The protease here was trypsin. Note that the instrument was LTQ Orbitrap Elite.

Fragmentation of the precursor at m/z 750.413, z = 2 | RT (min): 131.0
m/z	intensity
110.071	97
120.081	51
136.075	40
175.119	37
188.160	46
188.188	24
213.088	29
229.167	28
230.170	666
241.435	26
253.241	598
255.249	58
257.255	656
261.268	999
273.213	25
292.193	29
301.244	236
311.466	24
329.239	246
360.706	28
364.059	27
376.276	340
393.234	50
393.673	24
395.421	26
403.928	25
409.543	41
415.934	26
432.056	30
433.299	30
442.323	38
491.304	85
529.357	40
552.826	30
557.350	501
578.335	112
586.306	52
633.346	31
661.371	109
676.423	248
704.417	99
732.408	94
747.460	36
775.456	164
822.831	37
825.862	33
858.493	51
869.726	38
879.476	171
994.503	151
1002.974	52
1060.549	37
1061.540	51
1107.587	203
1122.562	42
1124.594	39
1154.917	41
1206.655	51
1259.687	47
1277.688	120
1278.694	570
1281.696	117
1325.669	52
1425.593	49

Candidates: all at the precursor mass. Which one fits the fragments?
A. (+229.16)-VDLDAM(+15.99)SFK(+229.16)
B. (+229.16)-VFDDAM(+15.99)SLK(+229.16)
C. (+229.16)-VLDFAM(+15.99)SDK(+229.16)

Answer: C ((+229.16)-VLDFAM(+15.99)SDK(+229.16)). b and y ion matches: 4 for A, 3 for B and 8 for C.

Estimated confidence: firm, 99%
Peak annotations:
120.081 imm(F)
230.170 whole tag
301.244 a1
329.239 b1
376.276 y1
442.323 b2
491.304 y2
529.357 a3
557.350 b3
578.335 y3
661.371 y4-CH4SO
676.423 a4
704.417 b4
732.408 y5-CH4SO
747.460 a5
775.456 b5
858.493 b6-CH4SO
879.476 y6-CH4SO
994.503 y7-CH4SO
1060.549 b8-CH4SO
1107.587 y8-CH4SO